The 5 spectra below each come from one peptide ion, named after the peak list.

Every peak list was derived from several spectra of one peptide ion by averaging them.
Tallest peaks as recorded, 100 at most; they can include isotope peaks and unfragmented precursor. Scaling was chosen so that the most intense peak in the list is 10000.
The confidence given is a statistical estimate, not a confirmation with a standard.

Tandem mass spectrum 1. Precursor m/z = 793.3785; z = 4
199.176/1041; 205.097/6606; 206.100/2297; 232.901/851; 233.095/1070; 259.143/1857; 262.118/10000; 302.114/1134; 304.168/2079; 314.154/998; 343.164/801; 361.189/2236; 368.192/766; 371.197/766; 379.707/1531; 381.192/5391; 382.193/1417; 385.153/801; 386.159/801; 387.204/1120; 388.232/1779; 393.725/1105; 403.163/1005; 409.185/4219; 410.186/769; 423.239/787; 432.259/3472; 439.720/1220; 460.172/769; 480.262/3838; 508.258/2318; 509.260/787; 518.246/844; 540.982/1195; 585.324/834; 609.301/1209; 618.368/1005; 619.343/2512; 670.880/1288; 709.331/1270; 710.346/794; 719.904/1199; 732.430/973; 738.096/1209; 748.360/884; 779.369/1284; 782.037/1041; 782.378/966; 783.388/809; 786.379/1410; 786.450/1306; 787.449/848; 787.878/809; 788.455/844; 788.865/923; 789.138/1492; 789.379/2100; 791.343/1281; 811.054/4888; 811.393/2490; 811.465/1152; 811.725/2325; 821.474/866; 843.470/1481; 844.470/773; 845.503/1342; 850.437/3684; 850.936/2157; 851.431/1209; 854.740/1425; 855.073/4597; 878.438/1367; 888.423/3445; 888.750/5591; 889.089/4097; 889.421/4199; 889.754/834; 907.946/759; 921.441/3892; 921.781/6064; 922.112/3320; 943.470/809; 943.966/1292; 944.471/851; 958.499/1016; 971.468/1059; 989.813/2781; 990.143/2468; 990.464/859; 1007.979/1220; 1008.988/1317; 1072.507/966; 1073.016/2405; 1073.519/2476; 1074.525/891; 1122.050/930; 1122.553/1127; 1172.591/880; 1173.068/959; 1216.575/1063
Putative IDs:
1) GFGFVTMSTVEEADKAIEMFNRYDISGR (confidence 99%)
Bond coverage: 16 of 27
Annotation: 205.097 [b2], 206.100 [b2 13C], 262.118 [b3], 304.168 [int. GFV], 381.192 [a4], 382.193 [a4 13C], 409.185 [b4], 410.186 [b4 13C], 432.259 [y4], 480.262 [a5], 508.258 [b5], 509.260 [b5 13C], 609.301 [b6], 710.346 [y6], 748.360 [y19+++], 782.037 [y20+++], 782.378 [y20+++ 13C], 786.379 [y13++], 788.865 [p-H2O++++], 789.138 [p-NH3++++], 789.379 [p-NH3++++ 13C], 811.054 [y21+++], 811.393 [y21+++ 13C], 811.725 [y21+++ 13C2], 850.437 [y14++], 850.936 [y14++ 13C], 851.431 [y14++ 13C2], 854.740 [y22+++], 888.423 [y23+++], 888.750 [y23+++ 13C], 889.089 [y23+++ 13C2], 889.421 [y23+++ 13C3], 907.946 [y15++], 921.441 [y24+++], 921.781 [y24+++ 13C], 922.112 [y24+++ 13C2], 943.470 [y16++], 943.966 [y16++ 13C], 944.471 [y16++ 13C2], 1007.979 [y17++], 1072.507 [y18++], 1073.016 [y18++ 13C], 1073.519 [y18++ 13C2], 1122.050 [y19++], 1122.553 [y19++ 13C], 1172.591 [y20++]

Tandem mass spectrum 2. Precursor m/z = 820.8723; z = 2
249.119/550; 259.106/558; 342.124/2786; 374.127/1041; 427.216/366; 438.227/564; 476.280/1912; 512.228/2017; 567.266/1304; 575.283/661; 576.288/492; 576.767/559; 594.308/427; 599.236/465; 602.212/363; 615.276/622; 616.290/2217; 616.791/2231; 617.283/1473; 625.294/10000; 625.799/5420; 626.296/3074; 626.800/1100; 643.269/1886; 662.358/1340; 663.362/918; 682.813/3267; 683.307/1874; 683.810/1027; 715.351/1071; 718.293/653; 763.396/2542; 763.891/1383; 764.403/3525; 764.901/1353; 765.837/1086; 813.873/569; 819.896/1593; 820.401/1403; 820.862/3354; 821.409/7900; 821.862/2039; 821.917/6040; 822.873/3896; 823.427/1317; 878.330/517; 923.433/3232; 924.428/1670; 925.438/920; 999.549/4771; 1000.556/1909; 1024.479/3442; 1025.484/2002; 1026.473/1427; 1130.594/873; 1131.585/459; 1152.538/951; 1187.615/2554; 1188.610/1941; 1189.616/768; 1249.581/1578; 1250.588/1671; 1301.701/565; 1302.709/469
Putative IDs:
1) EFDPQTC[Carbamidomethyl]TWSTLR (confidence 99%)
Bond coverage: 8 of 12
Annotation: 249.119 [a2], 259.106 [b2-H2O], 374.127 [b3-H2O], 476.280 [y4], 576.767 [y9++], 599.236 [b5-H2O], 616.290 [y10-H2O++], 616.791 [y10-NH3++], 617.283 [y10-NH3++ 13C], 625.294 [y10++], 625.799 [y10++ 13C], 626.296 [y10++ 13C2], 626.800 [y10++ 13C3], 662.358 [y5], 663.362 [y5 13C], 682.813 [y11++], 683.307 [y11++ 13C], 683.810 [y11++ 13C2], 718.293 [b6], 763.396 [y6], 820.862 [p++], 878.330 [b7], 923.433 [y7], 924.428 [y7 13C], 925.438 [y7 13C2], 1024.479 [y8], 1025.484 [y8 13C], 1026.473 [y8 13C2], 1152.538 [y9], 1249.581 [y10], 1250.588 [y10 13C]

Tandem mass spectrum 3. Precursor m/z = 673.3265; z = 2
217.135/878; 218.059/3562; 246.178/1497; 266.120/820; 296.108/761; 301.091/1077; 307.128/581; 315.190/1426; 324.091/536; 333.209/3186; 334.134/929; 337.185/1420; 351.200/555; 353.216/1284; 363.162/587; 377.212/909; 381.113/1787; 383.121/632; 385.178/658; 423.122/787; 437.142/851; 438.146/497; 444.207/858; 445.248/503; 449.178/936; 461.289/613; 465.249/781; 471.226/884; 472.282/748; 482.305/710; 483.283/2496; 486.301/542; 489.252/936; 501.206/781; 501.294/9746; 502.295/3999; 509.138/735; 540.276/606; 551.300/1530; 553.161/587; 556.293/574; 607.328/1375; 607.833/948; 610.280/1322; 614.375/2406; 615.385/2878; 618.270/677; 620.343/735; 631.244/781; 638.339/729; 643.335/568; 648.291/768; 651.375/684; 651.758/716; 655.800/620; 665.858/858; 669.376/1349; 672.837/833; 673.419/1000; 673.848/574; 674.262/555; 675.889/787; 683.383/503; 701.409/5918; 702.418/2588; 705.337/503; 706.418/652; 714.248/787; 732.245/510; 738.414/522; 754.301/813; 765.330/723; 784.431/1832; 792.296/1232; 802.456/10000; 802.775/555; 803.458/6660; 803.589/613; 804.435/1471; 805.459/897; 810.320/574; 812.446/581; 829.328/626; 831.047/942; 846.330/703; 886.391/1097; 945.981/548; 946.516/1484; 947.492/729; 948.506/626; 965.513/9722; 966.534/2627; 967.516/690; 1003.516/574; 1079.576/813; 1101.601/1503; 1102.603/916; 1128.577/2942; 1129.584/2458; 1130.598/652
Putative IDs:
1) GC[Carbamidomethyl]YYTSIPASVK (confidence 99%)
Bond coverage: 8 of 11
Annotation: 218.059 [b2], 246.178 [y2], 315.190 [y3-H2O], 324.091 [int. C[Carbamidomethyl]Y], 333.209 [y3], 351.200 [y7++], 381.113 [b3], 483.283 [y5-H2O], 501.294 [y5], 502.295 [y5 13C], 614.375 [y6], 683.383 [y7-H2O], 701.409 [y7], 702.418 [y7 13C], 714.248 [b6-H2O], 732.245 [b6], 784.431 [y8-H2O], 802.456 [y8], 803.458 [y8 13C], 947.492 [y9-H2O], 948.506 [y9-H2O 13C], 965.513 [y9], 1128.577 [y10], 1129.584 [y10 13C], 1130.598 [y10 13C2]

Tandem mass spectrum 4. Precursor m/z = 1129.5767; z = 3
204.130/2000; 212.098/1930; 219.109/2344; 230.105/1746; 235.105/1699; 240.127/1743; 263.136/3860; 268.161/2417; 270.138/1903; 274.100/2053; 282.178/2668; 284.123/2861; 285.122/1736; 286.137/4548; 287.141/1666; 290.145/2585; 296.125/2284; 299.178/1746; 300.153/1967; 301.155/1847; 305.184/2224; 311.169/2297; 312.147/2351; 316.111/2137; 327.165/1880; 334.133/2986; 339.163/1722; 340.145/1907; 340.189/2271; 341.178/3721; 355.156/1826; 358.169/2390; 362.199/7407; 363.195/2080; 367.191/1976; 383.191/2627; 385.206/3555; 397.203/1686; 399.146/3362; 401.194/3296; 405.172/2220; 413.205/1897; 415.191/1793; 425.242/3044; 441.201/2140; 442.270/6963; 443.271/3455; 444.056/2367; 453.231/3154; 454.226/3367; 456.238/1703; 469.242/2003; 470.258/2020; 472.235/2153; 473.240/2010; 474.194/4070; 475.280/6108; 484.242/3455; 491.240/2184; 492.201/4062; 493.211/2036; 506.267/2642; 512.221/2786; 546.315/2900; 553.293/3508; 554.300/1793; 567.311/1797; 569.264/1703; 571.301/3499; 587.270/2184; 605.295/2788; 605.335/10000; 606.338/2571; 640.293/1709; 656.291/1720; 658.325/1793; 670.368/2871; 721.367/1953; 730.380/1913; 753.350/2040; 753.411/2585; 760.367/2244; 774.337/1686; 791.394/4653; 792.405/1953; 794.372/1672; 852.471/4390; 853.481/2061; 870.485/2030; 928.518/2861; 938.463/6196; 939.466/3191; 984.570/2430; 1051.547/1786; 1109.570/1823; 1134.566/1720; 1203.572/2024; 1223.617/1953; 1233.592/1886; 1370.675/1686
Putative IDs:
1) GIDVSVVTVLPTVSAAETDYFNGLFADYPAVR (confidence 90%)
Bond coverage: 11 of 31
Annotation: 268.161 [int. PAV], 286.137 [b3], 287.141 [b3 13C], 334.133 [int. FAD], 367.191 [b4-H2O], 385.206 [b4], 401.194 [int. DVSV], 425.242 [y4-NH3], 442.270 [y4], 443.271 [y4 13C], 454.226 [b5-H2O], 456.238 [int. PTVSA], 472.235 [b5], 553.293 [b6-H2O], 554.300 [b6-H2O 13C], 571.301 [b6], 605.335 [y5], 606.338 [y5 13C], 670.368 [b7], 753.411 [b8-H2O], 791.394 [y7], 792.405 [y7 13C], 852.471 [b9-H2O], 853.481 [b9-H2O 13C], 870.485 [b9], 938.463 [y8], 939.466 [y8 13C], 1051.547 [y9]

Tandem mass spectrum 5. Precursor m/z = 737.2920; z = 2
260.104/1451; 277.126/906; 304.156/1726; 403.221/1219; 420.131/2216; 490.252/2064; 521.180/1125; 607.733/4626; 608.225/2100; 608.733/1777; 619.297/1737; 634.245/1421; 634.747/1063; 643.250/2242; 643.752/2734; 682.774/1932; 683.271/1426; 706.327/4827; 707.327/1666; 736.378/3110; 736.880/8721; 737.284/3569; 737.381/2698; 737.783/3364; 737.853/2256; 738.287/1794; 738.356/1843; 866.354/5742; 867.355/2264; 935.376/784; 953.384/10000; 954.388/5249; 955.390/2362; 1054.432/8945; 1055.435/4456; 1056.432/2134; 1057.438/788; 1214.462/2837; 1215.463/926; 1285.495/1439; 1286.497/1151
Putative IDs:
1) GMAC[Carbamidomethyl]TSC[Carbamidomethyl]SESVER (confidence 99%)
Bond coverage: 10 of 12
Annotation: 260.104 [b3], 304.156 [y2], 403.221 [y3], 420.131 [b4], 490.252 [y4], 521.180 [b5], 607.733 [y10++], 608.225 [y10++ 13C], 608.733 [y10++ 13C2], 619.297 [y5], 634.245 [y11-H2O++], 634.747 [y11-H2O++ 13C], 643.250 [y11++], 643.752 [y11++ 13C], 706.327 [y6], 707.327 [y6 13C], 737.284 [p++], 737.783 [p++ 13C], 738.287 [p++ 13C2], 866.354 [y7], 867.355 [y7 13C], 935.376 [y8-H2O], 953.384 [y8], 954.388 [y8 13C], 955.390 [y8 13C2], 1054.432 [y9], 1055.435 [y9 13C], 1056.432 [y9 13C2], 1057.438 [y9 13C3], 1214.462 [y10], 1215.463 [y10 13C], 1285.495 [y11], 1286.497 [y11 13C]

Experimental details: This one is from Zea mays. MS2 fragmentation method: CID.